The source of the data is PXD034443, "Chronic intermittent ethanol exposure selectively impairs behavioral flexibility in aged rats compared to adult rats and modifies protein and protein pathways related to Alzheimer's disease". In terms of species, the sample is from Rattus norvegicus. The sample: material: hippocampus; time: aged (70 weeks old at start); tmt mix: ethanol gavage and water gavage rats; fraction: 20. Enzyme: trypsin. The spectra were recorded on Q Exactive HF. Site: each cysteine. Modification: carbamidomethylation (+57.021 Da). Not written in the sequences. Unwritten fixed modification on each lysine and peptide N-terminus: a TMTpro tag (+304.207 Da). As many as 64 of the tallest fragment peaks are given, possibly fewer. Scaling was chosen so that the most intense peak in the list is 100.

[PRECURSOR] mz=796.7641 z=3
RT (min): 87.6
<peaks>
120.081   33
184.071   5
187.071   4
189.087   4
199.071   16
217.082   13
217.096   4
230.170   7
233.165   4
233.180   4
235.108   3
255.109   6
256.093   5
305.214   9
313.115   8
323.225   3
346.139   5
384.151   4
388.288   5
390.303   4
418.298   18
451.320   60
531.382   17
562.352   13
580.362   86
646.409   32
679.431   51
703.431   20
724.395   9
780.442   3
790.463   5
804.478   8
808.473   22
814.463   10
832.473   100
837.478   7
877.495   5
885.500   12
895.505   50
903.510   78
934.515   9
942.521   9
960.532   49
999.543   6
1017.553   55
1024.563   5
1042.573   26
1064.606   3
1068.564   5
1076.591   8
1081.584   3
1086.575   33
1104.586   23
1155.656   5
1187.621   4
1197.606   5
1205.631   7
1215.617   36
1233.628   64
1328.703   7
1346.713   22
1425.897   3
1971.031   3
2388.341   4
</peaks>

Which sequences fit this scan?
LLDGEAGGSELFSEVEK
Assignment confidence: 99%

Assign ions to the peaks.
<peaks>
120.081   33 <imm F>
184.071   5 <unknown>
187.071   4 <int. GE>
189.087   4 <int. SE-CO>
199.071   16 <int. SE-H2O>
217.082   13 <int. SE>
217.096   4 <int. FS-H2O>
230.170   7 <unknown>
233.165   4 <unknown>
233.180   4 <unknown>
235.108   3 <int. FS>
255.109   6 <unknown>
256.093   5 <unknown>
305.214   9 <cleaved tag>
313.115   8 <unknown>
323.225   3 <unknown>
346.139   5 <unknown>
384.151   4 <unknown>
388.288   5 <unknown>
390.303   4 <a(1)>
418.298   18 <b(1)>
451.320   60 <y(1)>
531.382   17 <b(2)>
562.352   13 <y(2)-H2O>
580.362   86 <y(2)>
646.409   32 <b(3)>
679.431   51 <y(3)>
703.431   20 <b(4)>
724.395   9 <unknown>
780.442   3 <unknown>
790.463   5 <y(4)-H2O>
804.478   8 <a(5)>
808.473   22 <y(4)>
814.463   10 <b(5)-H2O>
832.473   100 <b(5)>
837.478   7 <unknown>
877.495   5 <y(5)-H2O>
885.500   12 <b(6)-H2O>
895.505   50 <y(5)>
903.510   78 <b(6)>
934.515   9 <unknown>
942.521   9 <b(7)-H2O>
960.532   49 <b(7)>
999.543   6 <b(8)-H2O>
1017.553   55 <b(8)>
1024.563   5 <y(6)-H2O>
1042.573   26 <y(6)>
1064.606   3 <unknown>
1068.564   5 <unknown>
1076.591   8 <a(9)>
1081.584   3 <unknown>
1086.575   33 <b(9)-H2O>
1104.586   23 <b(9)>
1155.656   5 <y(7)>
1187.621   4 <unknown>
1197.606   5 <unknown>
1205.631   7 <a(10)>
1215.617   36 <b(10)-H2O>
1233.628   64 <b(10)>
1328.703   7 <b(11)-H2O>
1346.713   22 <b(11)>
1425.897   3 <unknown>
1971.031   3 <unknown>
2388.341   4 <unknown>
</peaks>